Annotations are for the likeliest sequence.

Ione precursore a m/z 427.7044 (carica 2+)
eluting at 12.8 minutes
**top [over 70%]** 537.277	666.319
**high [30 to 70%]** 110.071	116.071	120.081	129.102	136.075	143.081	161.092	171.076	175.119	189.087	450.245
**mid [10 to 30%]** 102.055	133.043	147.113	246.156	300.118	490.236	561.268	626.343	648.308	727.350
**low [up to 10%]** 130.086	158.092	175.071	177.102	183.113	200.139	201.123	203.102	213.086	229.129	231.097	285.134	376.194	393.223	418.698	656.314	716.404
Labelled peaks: 102.055 [Imm-E]; 120.081 [Imm-F]; 158.092 [y1-17]; 161.092 [a2]; 171.076 [b2-18]; 175.119 [y1]; 189.087 [b2]; 203.102 [TE-28 internal]; 213.086 [TE-18 internal]; 229.129 [y2-17]; 231.097 [TE internal]; 246.156 [y2]; 300.118 [b3-18]; 376.194 [y3-17]; 393.223 [y3]; 418.698 [precursor-18^2]; 450.245 [y4]; 537.277 [y5]; 648.308 [y6-18]; 666.319 [y6]
Interpretation: STESGFAR (0.99)
Calculated mass: 853.3930 Da; Share of listed intensity explained: 63%; Cleavages seen: 6 of 7; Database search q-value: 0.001; From protein: Rootletin-like isoform X1 (LOC116290534, A0A6P8HCS5); Protein positions: 463-470

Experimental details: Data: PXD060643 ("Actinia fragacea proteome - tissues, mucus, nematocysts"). Species of origin: Actinia fragacea. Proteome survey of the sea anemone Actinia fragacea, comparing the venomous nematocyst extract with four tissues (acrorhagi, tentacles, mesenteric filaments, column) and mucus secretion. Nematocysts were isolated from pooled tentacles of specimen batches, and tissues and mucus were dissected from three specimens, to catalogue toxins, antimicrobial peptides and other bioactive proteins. Recorded for this sample: material: nematocysts; extract: SDT buffer protein extract, trypsin digest. The digest was prepared with trypsin. Mass spectrometer: Q Exactive HF.